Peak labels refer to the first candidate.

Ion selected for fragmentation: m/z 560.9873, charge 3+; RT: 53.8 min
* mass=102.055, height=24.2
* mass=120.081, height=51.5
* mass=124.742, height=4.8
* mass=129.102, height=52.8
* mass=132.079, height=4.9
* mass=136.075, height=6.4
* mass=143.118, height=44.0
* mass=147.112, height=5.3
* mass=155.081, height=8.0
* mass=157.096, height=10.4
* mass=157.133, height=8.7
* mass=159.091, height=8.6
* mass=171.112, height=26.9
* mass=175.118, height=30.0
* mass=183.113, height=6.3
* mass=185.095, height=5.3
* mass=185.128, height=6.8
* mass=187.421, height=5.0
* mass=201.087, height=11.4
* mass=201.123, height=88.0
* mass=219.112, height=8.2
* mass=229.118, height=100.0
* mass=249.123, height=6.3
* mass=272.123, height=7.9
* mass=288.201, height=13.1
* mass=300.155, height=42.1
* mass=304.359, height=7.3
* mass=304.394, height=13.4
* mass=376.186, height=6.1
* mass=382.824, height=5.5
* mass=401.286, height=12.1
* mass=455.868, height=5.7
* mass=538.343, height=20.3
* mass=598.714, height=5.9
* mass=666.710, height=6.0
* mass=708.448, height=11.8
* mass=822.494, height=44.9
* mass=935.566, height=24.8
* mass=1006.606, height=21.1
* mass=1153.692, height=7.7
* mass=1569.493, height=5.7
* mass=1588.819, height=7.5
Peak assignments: 102.06 Imm-E; 120.08 Imm-F; 143.12 internal AV-CO; 157.13 internal AI-CO; 171.11 internal AV; 175.12 y1; 185.13 internal AI; 201.09 internal EA; 201.12 a2; 219.11 internal FA; 229.12 b2; 288.20 y2; 300.16 b3; 376.19 internal VEF; 401.29 y3; 538.34 y4; 708.45 y6; 822.49 y7; 935.57 y8; 1006.61 y9; 1153.69 y10
Candidate: VEAVEFAINAVHLLR
Reliability: very high
Error: +2.5 ppm
Bonds covered: 11 of 14
Protein: Acyl-coenzyme A oxidase (PCOR1329_LOCUS48150, A0ABN9UG37)
Location: 481-495
Order taken from the database: V1-E2, V4-E5, A10-V11

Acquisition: In terms of species, the sample is from Prorocentrum donghaiense. The sample: material: cells (field phytoplankton); setting: coastal sea, dinoflagellate bloom area; extract: tryptic peptides, high-pH reversed-phase fraction. Protease: trypsin. Instrument: Q Exactive HF; fragmentation: HCD.